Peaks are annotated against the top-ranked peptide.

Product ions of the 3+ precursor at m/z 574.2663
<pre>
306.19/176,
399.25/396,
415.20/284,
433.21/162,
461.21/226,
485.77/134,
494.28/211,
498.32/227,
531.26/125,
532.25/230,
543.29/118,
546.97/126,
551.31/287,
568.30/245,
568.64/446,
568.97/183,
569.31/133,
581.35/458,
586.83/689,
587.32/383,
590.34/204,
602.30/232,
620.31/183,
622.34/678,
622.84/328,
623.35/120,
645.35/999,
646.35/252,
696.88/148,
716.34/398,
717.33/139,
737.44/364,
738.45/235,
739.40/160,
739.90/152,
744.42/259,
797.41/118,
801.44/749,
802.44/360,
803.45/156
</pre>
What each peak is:
m/z 645.35: y5
m/z 801.44: y7
m/z 586.83: y10^2+
m/z 622.34: y11^2+
m/z 568.64: prec-18^3+
m/z 399.25: y3
m/z 802.44: y7 iso1
m/z 551.31: y9^2+
m/z 744.42: y6
m/z 646.35: y5 iso1
m/z 602.30: b6-18
m/z 532.25: b5-17
m/z 498.32: y4
m/z 494.28: y8^2+
m/z 620.31: b6
m/z 531.26: b5-18
ID: QDSFAANWGVM(+15.99)VSHR (0.99)
Modified residues: oxidation on M11
From protein: Enolase 2 (ENO2, P00925)
Protein positions: 361-375
Organism: Saccharomyces cerevisiae
Observed mass: 1719.777 Da

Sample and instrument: This sample is of Saccharomyces cerevisiae origin. Conditions of this sample: strain: BY4741; material: isolated vacuoles; genotype: wild type; time: stationary phase. Protease used: trypsin. MS2 resolution: low (0.5 m/z tolerance).